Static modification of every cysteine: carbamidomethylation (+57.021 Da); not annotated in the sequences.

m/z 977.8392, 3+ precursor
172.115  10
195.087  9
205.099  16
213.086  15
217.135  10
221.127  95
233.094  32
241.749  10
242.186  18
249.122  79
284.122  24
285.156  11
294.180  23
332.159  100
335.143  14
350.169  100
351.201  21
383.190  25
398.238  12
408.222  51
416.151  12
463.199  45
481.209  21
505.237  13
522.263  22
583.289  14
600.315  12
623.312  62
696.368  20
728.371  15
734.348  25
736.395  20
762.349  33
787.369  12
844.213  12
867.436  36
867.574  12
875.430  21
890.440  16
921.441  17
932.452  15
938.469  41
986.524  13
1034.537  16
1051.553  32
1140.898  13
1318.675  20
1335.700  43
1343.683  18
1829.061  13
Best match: TFTMIKPDAVANGHIGNILAMITNGGFK
Match confidence: 90%
Mods: none | Molecular formula: C131H211N35O37S2 | Precursor mass error: -6.4 ppm | Bond coverage: 13 of 27 | Protein: Nucleoside diphosphate kinase (ndk, A5F9Z6) | Location: 6-33 | Taxon: Flavobacterium johnsoniae | Residues whose order the peaks leave open: T1-F2, I5-I15, G16-I18, F27-K28
Assigned peaks: 332.159 = b(3)-H2O+; 350.169 = b(3)+; 221.127 = a(2)+; 249.122 = b(2)+; 623.312 = y(6)+; 408.222 = y(4)+; 463.199 = b(4)-H2O+; 1335.700 = y(13)+; 938.469 = y(9)+; 867.436 = y(8)+; 1051.553 = y(10)+; 233.094 = int. TM; 383.190 = int. PDAV; 284.122 = int. PDA; 294.180 = y(2)+; 522.263 = y(5)+; 481.209 = b(4)+; 351.201 = y(3)+; 875.430 = b(17)-H2O++; 1318.675 = y(13)-NH3+; 736.395 = y(7)+; 242.186 = int. IK; 921.441 = y(9)-NH3+; 205.099 = int. TM-CO; 1034.537 = y(10)-NH3+; 213.086 = int. PD; 505.237 = y(5)-NH3+; 398.238 = int. IGNI; 285.156 = int. VAN; 195.087 = int. GH

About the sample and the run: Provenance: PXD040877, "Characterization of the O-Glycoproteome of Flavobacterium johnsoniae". Sample organism: Flavobacterium johnsoniae UW101. Recorded for this sample: strain: UW101; material: soluble fraction; extract: SDS-PAGE gel bands, trypsin digest. The digest was prepared with trypsin. These spectra were measured on Orbitrap Fusion Lumos.